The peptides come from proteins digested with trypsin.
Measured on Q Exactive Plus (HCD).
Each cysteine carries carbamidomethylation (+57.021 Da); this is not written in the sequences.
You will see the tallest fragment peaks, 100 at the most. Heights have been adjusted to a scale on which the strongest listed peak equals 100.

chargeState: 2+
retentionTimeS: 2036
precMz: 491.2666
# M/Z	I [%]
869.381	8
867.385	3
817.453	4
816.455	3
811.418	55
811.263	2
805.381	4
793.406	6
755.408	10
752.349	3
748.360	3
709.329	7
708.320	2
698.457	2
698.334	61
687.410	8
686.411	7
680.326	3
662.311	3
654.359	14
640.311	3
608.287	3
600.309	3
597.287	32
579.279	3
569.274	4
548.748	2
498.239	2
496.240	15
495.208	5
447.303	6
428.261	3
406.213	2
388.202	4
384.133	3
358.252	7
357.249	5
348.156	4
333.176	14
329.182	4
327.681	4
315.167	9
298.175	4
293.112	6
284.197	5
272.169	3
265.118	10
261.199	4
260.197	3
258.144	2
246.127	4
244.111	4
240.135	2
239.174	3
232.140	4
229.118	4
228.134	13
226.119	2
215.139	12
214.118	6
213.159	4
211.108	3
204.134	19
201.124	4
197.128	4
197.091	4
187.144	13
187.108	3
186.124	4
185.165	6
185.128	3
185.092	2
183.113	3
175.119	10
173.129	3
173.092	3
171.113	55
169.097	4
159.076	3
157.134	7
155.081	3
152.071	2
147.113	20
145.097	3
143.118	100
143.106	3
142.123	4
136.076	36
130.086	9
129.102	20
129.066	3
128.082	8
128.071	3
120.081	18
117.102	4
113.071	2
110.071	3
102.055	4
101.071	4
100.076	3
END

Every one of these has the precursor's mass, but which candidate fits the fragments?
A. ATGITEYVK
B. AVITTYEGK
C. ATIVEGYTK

The peptide is AVITTYEGK (B). Matched b and y ions per candidate: 2 for A, 10 for B and 3 for C.

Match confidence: very high
Annotated peaks:
- y1, 147.11
- y2, 204.13
- y3, 333.18
- y4, 496.24
- y5, 597.29
- y6, 698.33
- y7, 811.42
- y7(2+), 406.21
- b2, 171.11
- b3, 284.20
- y1-H2O, 129.10
- y1-NH3, 130.09
- y2-H2O, 186.12
- y2-NH3, 187.11
- y3-H2O, 315.17
- y5-H2O, 579.28
- y6-H2O, 680.33
- y7-H2O, 793.41
- a2, 143.12
- int(VI-CO), 185.17
- int(IT-CO), 187.14
- int(IT-H2O), 197.13
- int(VI), 213.16
- int(IT), 215.14
- int(TY), 265.12
- int(YE), 293.11
- int(TTYE), 495.21
- immonium E, 102.06
- immonium Y, 136.08